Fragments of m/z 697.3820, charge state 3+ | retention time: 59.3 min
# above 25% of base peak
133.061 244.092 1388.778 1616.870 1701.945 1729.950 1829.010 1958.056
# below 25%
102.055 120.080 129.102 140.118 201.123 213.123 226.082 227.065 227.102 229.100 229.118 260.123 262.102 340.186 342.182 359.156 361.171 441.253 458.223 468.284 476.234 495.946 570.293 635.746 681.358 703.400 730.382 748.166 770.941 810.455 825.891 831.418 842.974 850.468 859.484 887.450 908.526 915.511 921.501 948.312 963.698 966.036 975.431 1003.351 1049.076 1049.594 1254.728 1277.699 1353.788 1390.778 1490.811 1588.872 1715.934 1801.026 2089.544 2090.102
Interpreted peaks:
* 133.06 = y1
* 262.10 = y2
* 361.17 = y3
* 476.23 = b5
* 703.40 = b7
* 850.47 = b8
* 921.50 = b9
* 1049.59 = b10
* 1388.78 = b13
* 1616.87 = b15
* 1729.95 = b16
* 1829.01 = b17
* 1958.06 = b18
* 244.09 = y2-H2O
* 359.16 = b4-H2O
* 458.22 = b5-H2O
* 1588.87 = a15
* 1801.03 = a17
* 2090.10 = precursor
* 201.12 = TV internal
* 227.10 = PE internal
* 229.10 = PM internal
* 229.12 = VE internal
* 340.19 = PEI internal
* 342.18 = IPM internal
* 441.25 = PMIV internal
* 468.28 = KPEI internal
* 570.29 = PMIVE internal
* 681.36 = PEIPMI internal
* 102.06 = imm. E
* 120.08 = imm. F
Sequence: SSTTVKVFAKPEIPMIVEN
Conf.: firm, 99%
Modifications: none
Molecular formula: C94H156N22O29S
Calculated monoisotopic mass: 2089.1129 Da
Matched intensity: 76%
Cleavages seen: 10 of 18
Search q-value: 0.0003
Protein: T-cell surface protein tactile (CD96, Q3MHP9)
Organism: Bos taurus
Observed mass: 2089.124 Da
Order not shown by the fragments: S1-V5, K6-V7, P11-I13, P14-M15

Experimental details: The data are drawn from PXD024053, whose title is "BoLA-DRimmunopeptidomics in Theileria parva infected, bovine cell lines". Organism: Bos taurus. Undigested sample; no protease applied.